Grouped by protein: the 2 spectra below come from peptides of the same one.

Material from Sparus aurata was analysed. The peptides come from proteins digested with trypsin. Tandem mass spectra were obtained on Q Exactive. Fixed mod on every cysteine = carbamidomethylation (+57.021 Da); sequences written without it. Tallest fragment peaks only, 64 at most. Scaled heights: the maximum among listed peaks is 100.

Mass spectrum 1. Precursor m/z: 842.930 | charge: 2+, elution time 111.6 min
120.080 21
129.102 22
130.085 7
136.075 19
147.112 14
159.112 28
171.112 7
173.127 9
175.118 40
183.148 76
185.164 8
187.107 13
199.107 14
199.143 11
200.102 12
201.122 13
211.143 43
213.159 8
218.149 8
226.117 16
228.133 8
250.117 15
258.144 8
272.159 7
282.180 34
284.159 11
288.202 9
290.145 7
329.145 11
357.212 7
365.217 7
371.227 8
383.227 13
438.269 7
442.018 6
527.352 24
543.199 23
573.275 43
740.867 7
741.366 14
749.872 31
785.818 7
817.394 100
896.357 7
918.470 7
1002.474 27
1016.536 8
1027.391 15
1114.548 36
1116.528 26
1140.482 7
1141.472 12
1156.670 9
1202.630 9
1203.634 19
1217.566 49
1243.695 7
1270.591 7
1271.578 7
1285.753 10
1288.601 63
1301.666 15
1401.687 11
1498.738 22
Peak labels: {"y1 +R": 175.118, "y2 +D": 290.145, "y4 +PW": 573.275, "y6 +PF": 817.394, "y8 +GQ": 1002.474, "y10 +TN": 1217.566, "y11 +A": 1288.601, "y12 +I": 1401.687, "y13 +P": 1498.738, "y13(2+)": 749.872, "b2 +SV": 187.107, "b3 +P": 284.159, "y11-H2O": 1270.591, "y11-NH3": 1271.578, "y13-H2O(2+)": 740.867, "y13-NH3(2+)": 741.366, "a2": 159.112, "int. PI-CO": 183.148, "int. PI": 211.143, "int. QP": 226.117, "int. PIA": 282.180, "int. PIAT": 383.227, "F immonium": 120.080}
Proposed peptide: SVPIATNGQPFPWDR
Chance of being right: 99%

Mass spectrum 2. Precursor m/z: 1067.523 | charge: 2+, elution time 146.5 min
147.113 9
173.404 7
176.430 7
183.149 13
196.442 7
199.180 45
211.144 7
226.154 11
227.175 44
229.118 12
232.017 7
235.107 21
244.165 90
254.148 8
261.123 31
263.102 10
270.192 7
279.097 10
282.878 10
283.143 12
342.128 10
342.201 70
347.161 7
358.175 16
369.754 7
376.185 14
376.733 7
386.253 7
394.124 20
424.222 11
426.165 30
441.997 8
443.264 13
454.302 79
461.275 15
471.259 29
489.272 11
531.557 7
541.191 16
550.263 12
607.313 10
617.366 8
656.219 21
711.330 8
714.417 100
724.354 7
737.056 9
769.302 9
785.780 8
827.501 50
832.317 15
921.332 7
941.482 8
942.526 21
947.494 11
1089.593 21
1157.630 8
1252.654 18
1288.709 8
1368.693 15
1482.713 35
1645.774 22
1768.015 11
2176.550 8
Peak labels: {"y1 +K": 147.113, "y2 +P": 244.165, "y4 +PL": 454.302, "y5 +Y": 617.366, "y6 +P": 714.417, "y7 +I": 827.501, "y8 +D": 942.526, "y9 +F": 1089.593, "y10 +Y": 1252.654, "y12 +DD": 1482.713, "y13 +Y": 1645.774, "b2 +LL": 227.175, "b3 +D": 342.201, "b4 +F": 489.272, "y2-H2O": 226.154, "b4-H2O": 471.259, "a2": 199.180, "a4": 461.275, "int. IP-CO": 183.149, "int. IP": 211.144, "int. LD": 229.118, "int. DF-CO": 235.107, "int. PY": 261.123, "int. DF": 263.102, "int. YD": 279.097, "int. PYP": 358.175, "int. LDF": 376.185, "int. YDD": 394.124, "int. DFY": 426.165, "int. DFYD": 541.191}
Proposed peptide: LLDFYDDYFDIPYPLPK
Chance of being right: 99%

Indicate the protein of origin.
Aminopeptidase (ERAP1, A0A671WWW6).

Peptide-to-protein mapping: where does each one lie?
SVPIATNGQPFPWDR (30-44), LLDFYDDYFDIPYPLPK (278-294).

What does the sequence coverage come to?
3%, that is 32 of 941 residues.